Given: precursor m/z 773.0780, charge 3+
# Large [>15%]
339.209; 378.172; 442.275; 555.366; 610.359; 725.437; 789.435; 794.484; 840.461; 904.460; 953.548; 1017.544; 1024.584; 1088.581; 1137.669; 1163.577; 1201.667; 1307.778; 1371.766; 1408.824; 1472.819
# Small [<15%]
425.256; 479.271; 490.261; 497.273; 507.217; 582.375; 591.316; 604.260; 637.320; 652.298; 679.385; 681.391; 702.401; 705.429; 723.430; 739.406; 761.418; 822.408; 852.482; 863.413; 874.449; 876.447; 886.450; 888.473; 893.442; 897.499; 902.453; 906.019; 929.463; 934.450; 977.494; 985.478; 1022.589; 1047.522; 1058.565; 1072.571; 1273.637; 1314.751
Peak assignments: 378.172 [b3], 425.256 [y4-NH3], 442.275 [y4], 497.273 [int(PLQTG)], 507.217 [b4], 555.366 [y5], 604.260 [b5], 610.359 [int(PLQTGL)], 702.401 [y6], 725.437 [y7-CH4SO], 789.435 [y7], 840.461 [y8-CH4SO], 886.450 [y8-H2O], 897.499 [y17-NH3^2+], 904.460 [y8], 906.019 [y17^2+], 953.548 [y9-CH4SO], 985.478 [b9-H2O], 1017.544 [y9], 1024.584 [y10-CH4SO], 1088.581 [y10], 1137.669 [y11-CH4SO], 1201.667 [y11], 1307.778 [y13-CH4SO], 1314.751 [y12], 1371.766 [y13], 1408.824 [y14-CH4SO], 1472.819 [y14]
Sequence: S[+27.9949]VYEPLQTGLIAIDSM[+15.9949]IPIGR (70%); alternatively [+27.9949]-SVYEPLQTGLIAIDSM[+15.9949]IPIGR (10%)
Protein: ATP synthase subunit alpha, chloroplastic (atpA, P56757); Residues: 142-162; Species: Arabidopsis thaliana

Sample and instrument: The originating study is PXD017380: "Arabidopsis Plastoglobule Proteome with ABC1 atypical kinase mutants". The sample originates from Arabidopsis thaliana. Experimental condition: strain: Col-0; time: 2.5 weeks growth; medium: soil, 16 hour photoperiod. Digestion: trypsin. Spectra were acquired on Q Exactive.